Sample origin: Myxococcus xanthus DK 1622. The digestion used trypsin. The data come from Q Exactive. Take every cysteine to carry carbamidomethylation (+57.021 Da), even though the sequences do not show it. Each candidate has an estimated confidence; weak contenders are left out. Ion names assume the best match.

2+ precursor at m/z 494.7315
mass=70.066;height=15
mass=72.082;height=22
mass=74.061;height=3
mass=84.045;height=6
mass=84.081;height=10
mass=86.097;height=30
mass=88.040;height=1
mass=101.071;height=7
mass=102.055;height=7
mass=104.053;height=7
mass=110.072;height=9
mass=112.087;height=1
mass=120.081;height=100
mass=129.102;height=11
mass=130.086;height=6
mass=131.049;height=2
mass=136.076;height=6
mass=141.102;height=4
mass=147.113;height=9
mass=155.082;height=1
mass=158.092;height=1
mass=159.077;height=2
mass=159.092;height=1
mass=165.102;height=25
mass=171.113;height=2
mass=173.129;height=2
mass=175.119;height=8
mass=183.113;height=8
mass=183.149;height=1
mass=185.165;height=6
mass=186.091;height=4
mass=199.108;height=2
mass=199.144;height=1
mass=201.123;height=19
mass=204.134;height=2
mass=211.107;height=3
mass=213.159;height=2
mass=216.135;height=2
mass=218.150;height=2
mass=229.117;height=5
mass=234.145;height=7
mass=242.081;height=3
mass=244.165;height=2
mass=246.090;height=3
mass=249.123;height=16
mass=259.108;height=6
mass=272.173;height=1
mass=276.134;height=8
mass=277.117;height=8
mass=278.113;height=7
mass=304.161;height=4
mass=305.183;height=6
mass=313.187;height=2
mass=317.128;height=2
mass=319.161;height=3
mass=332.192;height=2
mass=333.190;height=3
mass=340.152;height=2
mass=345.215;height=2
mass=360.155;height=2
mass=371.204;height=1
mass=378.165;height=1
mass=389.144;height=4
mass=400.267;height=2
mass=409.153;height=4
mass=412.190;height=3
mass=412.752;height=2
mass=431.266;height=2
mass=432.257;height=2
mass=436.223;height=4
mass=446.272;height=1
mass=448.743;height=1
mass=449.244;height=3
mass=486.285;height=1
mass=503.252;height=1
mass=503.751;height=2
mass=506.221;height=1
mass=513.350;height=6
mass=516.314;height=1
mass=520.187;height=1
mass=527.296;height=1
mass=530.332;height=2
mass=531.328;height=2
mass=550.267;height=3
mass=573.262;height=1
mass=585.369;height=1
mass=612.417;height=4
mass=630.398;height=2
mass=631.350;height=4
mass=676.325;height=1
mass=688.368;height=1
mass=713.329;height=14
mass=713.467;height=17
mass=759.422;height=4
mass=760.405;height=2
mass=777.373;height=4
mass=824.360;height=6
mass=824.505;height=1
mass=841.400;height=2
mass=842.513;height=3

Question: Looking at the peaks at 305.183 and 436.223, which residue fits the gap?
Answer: The gap amounts to 131.040; the matching residue is methionine (M) at residue mass 131.040.

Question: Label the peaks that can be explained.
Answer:
y1 147.113
y2 234.145
y3 305.183
y4 436.223
y5 550.267
y6 713.329
b2 276.134
y1-H2O 129.102
y1-NH3 130.086
y2-H2O 216.135
y7-NH3 824.360
y7-H2O++ 412.190
b2-NH3 259.108
int. NMA 317.128
int. YNM 409.153
immonium Q-NH3 84.045
immonium K-NH3 84.081
immonium Q 101.071
immonium M 104.053
immonium F 120.081
immonium Y 136.076

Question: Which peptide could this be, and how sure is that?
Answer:
  FQYNMASK - 0.99
Likely co-fragmented peptide: FETVLRPK [z=2] - y2 244.165, b2 277.117, b3 378.165, y3 400.267, y4 513.350, y5 612.417, y6 713.467, y7 842.513